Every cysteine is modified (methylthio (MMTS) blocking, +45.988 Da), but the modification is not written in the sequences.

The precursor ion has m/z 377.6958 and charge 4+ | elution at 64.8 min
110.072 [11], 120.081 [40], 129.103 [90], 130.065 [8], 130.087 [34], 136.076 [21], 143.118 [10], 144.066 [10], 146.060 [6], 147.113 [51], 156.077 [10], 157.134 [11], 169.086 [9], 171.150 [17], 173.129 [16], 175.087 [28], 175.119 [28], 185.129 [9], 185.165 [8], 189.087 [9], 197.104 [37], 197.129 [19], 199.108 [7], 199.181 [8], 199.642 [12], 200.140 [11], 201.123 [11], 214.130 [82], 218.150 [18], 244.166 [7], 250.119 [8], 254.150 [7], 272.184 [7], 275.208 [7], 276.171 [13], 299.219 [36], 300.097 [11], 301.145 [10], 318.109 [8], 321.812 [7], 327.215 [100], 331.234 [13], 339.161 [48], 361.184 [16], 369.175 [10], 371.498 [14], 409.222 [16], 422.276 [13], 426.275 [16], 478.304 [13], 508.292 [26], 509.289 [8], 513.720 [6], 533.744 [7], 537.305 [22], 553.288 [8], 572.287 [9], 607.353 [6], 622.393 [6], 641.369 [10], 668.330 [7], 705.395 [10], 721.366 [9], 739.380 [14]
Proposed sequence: GRIPEDTW(ox)DFKK, more likely than not
Annotated peaks:
imm(F) 120.081
y1-H2O 129.103
y1-NH3 130.087
y1 147.113
b2-NH3 197.104
b2 214.130
y2 275.208
FK internal 276.171
a3 299.219
W(ox)D internal 318.109
b3 327.215
y5-H2O++ 361.184
y3 422.276
y8-H2O++ 533.744
y4 537.305
y5-H2O 721.366
y5 739.380

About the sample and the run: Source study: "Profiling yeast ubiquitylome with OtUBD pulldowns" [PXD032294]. Organism: Saccharomyces cerevisiae. Conditions of this sample: material: whole cell lysate, affinity pulldown eluate; medium: YPD; time: mid-exponential phase. The digesting enzyme was trypsin. The instrument used was Q Exactive.